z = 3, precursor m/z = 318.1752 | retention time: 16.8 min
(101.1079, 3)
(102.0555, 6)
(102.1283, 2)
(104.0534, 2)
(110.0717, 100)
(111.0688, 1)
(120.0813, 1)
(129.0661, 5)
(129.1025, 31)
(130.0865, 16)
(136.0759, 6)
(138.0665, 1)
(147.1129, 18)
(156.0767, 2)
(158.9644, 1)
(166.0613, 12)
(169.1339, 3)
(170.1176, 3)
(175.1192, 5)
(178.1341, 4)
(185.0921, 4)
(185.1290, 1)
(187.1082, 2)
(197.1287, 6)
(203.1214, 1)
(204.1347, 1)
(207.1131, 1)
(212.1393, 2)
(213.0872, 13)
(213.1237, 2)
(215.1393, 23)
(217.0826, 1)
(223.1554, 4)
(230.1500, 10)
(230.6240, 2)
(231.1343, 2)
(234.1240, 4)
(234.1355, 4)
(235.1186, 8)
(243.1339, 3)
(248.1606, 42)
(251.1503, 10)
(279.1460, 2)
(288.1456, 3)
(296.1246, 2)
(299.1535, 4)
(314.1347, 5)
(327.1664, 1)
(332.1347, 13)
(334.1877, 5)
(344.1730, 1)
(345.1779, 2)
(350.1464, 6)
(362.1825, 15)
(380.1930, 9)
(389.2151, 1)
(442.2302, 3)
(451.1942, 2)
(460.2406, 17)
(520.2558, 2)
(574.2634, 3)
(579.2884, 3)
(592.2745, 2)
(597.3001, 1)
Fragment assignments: 110.0717 is immonium H; 248.1606 is y2; 129.1025 is y1-H2O; 215.1393 is a2; 147.1129 is y1; 460.2406 is y4; 130.0865 is y1-NH3; 362.1825 is int. EIH-H2O; 213.0872 is int. PD; 251.1503 is int. IH; 230.1500 is y2-H2O; 380.1930 is int. EIH; 235.1186 is int. HP; 102.0555 is immonium E; 350.1464 is int. HPD; 314.1347 is int. PDT; 185.0921 is int. PD-CO; 223.1554 is int. IH-CO; 299.1535 is y5^2+; 579.2884 is y5-H2O; 442.2302 is y4-H2O; 243.1339 is b2; 101.1079 is immonium K; 231.1343 is y2-NH3; 230.6240 is y4^2+; 345.1779 is y3-H2O; 296.1246 is int. PDT-H2O; 451.1942 is int. HPDT; 597.3001 is y5; 344.1730 is b6-H2O^2+; 217.0826 is int. DT
Call: LEIHPDTK (secure)
Molecular formula: C42H69N11O14; Mass error: +1.3 ppm; Bond coverage: 5 of 7; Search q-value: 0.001

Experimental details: The protease used was trypsin. What were the spectra measured on? Q Exactive.